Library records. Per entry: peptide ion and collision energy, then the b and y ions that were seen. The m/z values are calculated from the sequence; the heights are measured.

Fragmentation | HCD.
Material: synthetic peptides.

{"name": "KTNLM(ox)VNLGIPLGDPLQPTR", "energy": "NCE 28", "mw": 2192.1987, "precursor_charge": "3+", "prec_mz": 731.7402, "msms": [[175.119,2,"y1"],[356.211,5,"y6^2"],[373.219,14,"y3"],[409.215,3,"b7^2"],[465.758,4,"b8^2"],[494.268,9,"b9^2"],[498.777,1,"y9^2"],[501.278,4,"y4"],[547.304,100,"y10^2"],[550.810,3,"b10^2"],[599.337,2,"b11^2"],[603.846,1,"y11^2"],[604.312,2,"b5"],[614.362,1,"y5"],[703.381,4,"b6"],[711.415,48,"y6"],[817.424,5,"b7"],[826.442,7,"y7"],[883.463,31,"y8"],[930.508,4,"b8"],[987.529,38,"b9"],[996.547,9,"y9"],[1093.600,60,"y10"],[1100.613,47,"b10"],[1263.706,1,"y12"],[1482.798,1,"b14"]]}

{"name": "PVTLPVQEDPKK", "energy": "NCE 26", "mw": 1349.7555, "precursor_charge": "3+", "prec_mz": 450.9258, "msms": [[147.113,6,"y1"],[186.634,8,"y3^2"],[197.128,18,"b2"],[275.208,4,"y2"],[298.176,13,"b3"],[308.669,1,"y5^2"],[372.261,68,"y3"],[372.698,6,"y6^2"],[411.260,100,"b4"],[422.232,1,"y7^2"],[470.759,53,"y8^2"],[487.287,11,"y4"],[508.313,29,"b5"],[527.301,8,"y9^2"],[577.824,10,"y10^2"],[607.381,18,"b6"],[616.330,39,"y5"],[627.359,5,"y11^2"],[735.440,2,"b7"],[744.389,57,"y6"],[843.457,8,"y7"],[940.510,29,"y8"],[979.509,3,"b9"],[1053.594,1,"y9"]]}

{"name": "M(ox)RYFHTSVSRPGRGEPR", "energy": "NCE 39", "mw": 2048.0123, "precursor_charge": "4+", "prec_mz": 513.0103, "msms": [[175.119,22,"y1"],[272.172,100,"y2"],[304.144,2,"b2"],[307.672,1,"y5^2"],[337.853,2,"y9^3"],[370.876,2,"y10^3"],[376.171,8,"b5^2"],[384.709,8,"y7^2"],[399.886,5,"y11^3"],[426.695,2,"b6^2"],[433.569,12,"y12^3"],[458.236,8,"y4"],[467.207,3,"b3"],[479.255,17,"y13^3"],[506.276,5,"y9^2"],[528.278,9,"y14^3"],[550.276,17,"b14^3"],[555.810,4,"y10^2"],[582.633,12,"y15^3"],[593.290,5,"b15^3"],[599.326,19,"y11^2"],[614.276,18,"b4"],[649.850,22,"y12^2"],[718.379,2,"y13^2"],[768.411,3,"y7"]]}

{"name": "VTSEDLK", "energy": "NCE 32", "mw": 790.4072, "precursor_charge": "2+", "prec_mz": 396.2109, "msms": [[147.113,98,"y1"],[201.123,53,"b2"],[260.197,73,"y2"],[375.224,10,"y3"],[591.298,89,"y5"],[692.346,100,"y6"]]}

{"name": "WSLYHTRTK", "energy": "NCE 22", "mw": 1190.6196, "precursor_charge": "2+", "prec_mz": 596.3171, "msms": [[147.113,83,"y1"],[274.119,48,"b2"],[404.262,31,"y3"],[459.761,86,"y7^2"],[503.277,53,"y8^2"],[505.309,56,"y4"],[642.368,100,"y5"],[687.325,38,"b5"],[805.432,63,"y6"],[918.516,51,"y7"]]}

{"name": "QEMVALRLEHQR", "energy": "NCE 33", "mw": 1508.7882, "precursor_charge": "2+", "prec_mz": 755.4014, "msms": [[175.119,100,"y1"],[258.108,45,"b2"],[303.178,18,"y2"],[389.149,35,"b3"],[440.236,69,"y3"],[488.217,10,"b4"],[511.796,5,"y8^2"],[561.331,7,"y9^2"],[569.279,14,"y4"],[604.316,12,"b10^2"],[626.851,91,"y10^2"],[668.346,18,"b11^2"],[682.363,28,"y5"],[828.440,12,"b7"],[941.524,6,"b8"],[1070.566,48,"b9"],[1121.654,5,"y9"],[1207.625,25,"b10"],[1335.684,40,"b11"]]}

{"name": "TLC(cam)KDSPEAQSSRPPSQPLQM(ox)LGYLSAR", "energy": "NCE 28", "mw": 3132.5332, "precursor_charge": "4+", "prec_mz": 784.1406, "msms": [[175.119,7,"y1"],[215.139,14,"b2"],[246.156,3,"y2"],[333.188,16,"y3"],[375.170,7,"b3"],[446.272,16,"y4"],[463.742,3,"y8^2"],[527.771,3,"y9^2"],[609.336,15,"y5"],[618.292,13,"b5"],[623.964,5,"b17^3"],[632.840,21,"y11^2"],[656.314,4,"b18^3"],[666.357,83,"y6"],[705.324,11,"b6"],[730.844,21,"b13^2"],[779.441,39,"y7"],[785.707,9,"b21^3"],[837.438,4,"y15^2"],[871.412,11,"b16^2"],[926.476,44,"y8"],[931.419,9,"b8"],[935.442,100,"b17^2"],[1002.520,17,"y18^2"],[1040.510,20,"b19^2"],[1054.535,33,"y9"],[1066.549,6,"y19^2"],[1102.068,5,"y20^2"],[1104.539,9,"b20^2"],[1178.057,7,"b21^2"],[1264.672,4,"y11"],[1460.680,4,"b13"]]}

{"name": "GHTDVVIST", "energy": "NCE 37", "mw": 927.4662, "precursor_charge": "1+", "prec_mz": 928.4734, "msms": [[195.088,100,"b2"],[296.135,30,"b3"],[411.162,81,"b4"],[510.231,56,"b5"],[609.299,20,"b6"],[722.383,2,"b7"]]}

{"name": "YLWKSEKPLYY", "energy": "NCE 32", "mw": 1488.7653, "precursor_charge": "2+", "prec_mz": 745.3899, "msms": [[182.081,32,"y1"],[277.155,84,"b2"],[345.145,100,"y2"],[458.229,3,"y3"],[463.234,25,"b3"],[514.277,14,"y8^2"],[516.779,12,"b8^2"],[555.281,99,"y4"],[573.321,7,"b9^2"],[591.329,11,"b4"],[607.316,29,"y9^2"],[654.853,6,"b10^2"],[663.858,16,"y10^2"],[678.361,18,"b5"],[683.376,46,"y5"],[807.404,16,"b6"],[812.419,16,"y6"],[899.451,89,"y7"],[935.499,22,"b7"],[1027.546,74,"y8"],[1032.551,84,"b8"],[1145.635,33,"b9"],[1213.625,42,"y9"],[1326.709,5,"y10"]]}

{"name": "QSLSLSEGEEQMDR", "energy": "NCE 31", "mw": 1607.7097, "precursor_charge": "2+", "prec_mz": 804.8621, "msms": [[175.119,19,"y1"],[216.098,17,"b2"],[290.146,3,"y2"],[329.182,19,"b3"],[416.214,4,"b4"],[421.186,4,"y3"],[549.245,13,"y4"],[678.288,11,"y5"],[807.330,8,"y6"],[864.352,45,"y7"],[993.394,30,"y8"],[1080.426,100,"y9"],[1193.510,26,"y10"],[1280.542,42,"y11"],[1393.626,14,"y12"],[1480.658,4,"y13"]]}